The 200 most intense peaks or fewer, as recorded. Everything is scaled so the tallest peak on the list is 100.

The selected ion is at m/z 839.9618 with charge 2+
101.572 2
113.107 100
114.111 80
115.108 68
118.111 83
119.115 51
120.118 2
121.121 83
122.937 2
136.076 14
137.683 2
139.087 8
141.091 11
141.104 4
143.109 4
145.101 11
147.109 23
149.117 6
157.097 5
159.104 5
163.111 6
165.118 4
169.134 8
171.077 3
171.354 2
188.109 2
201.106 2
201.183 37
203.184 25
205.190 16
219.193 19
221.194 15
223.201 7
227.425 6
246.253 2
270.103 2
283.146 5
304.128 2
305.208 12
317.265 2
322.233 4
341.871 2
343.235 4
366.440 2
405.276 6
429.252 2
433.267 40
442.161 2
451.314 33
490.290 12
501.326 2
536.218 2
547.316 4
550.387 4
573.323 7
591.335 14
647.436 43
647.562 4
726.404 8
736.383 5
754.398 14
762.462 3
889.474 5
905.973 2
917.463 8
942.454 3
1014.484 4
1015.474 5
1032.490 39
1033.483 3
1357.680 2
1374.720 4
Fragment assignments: 451.314: y1; 550.387: y2; 647.436: y3; 762.462: y4; 433.267: b1; 490.290: b2; 591.335: b3; 754.398: b4; 917.463: b5; 1032.490: b6; 573.323: b3-H2O; 736.383: b4-H2O; 1014.484: b6-H2O; 1015.474: b6-NH3; 405.276: a1; 726.404: a4; 442.161: internal YYD; 136.076: Y immonium; 305.208: tag ion; 113.107: reporter ion; 114.111: reporter ion; 115.108: reporter ion; 118.111: reporter ion; 119.115: reporter ion; 120.118: reporter ion; 121.121: reporter ion
Match: (itraq8)-QGTYYDPVK(itraq8) - confident, 99%
Modified residues: an iTRAQ 8-plex tag on the N-terminus and an iTRAQ 8-plex tag on K9
Formula: C63[13C]14H119N17[15N]2O22
Monoisotopic mass: 1677.9187 Da
Precursor mass error: -5.8 ppm
Share of listed intensity explained: 72%
Neutral mass: 1677.909 Da
Stretches of unproven order: none

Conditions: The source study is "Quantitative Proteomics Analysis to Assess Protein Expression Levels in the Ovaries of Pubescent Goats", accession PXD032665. Sample: Capra hircus. Sample details: strain: Anhui white goat; material: ovary; itraq mix: prepubertal and pubertal ovaries. Proteolytic enzyme: trypsin. Which instrument? Q Exactive HF.